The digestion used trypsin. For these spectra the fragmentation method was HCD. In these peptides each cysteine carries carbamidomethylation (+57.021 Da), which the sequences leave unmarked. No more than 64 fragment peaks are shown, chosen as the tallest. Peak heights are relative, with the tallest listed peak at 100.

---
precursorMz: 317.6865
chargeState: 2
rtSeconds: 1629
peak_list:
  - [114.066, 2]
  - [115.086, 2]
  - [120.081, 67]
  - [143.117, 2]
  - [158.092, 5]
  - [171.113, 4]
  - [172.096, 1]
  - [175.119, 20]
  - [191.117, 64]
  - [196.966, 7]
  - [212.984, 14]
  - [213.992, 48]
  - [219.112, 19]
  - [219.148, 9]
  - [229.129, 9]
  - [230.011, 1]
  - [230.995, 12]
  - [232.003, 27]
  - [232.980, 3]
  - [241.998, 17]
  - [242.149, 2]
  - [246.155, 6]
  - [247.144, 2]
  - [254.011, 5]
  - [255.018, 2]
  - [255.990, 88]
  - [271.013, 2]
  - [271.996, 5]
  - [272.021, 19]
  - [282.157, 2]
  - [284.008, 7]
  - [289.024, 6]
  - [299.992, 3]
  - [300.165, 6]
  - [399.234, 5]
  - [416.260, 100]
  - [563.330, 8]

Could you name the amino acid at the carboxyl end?
Arginine (R).

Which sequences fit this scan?
AFVAAR
Confidence in the match: 90%
Other possibilities: -

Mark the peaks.
120.081: immonium F, 143.117: internal-VA-28, 158.092: y1-17, 171.113: internal-VA, 175.119: y1, 191.117: a2, 219.112: b2, 219.148: internal-FV-28, 229.129: y2-17, 242.149: internal-VAA, 246.155: y2, 247.144: internal-FV, 399.234: y4-17, 416.260: y4, 563.330: y5

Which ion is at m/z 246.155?
The peak at m/z 246.155 is y2: the last 2 residues (AR), charge 1+.

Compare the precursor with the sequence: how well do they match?
The calculated m/z is 317.6872, so the error is -2.2 ppm.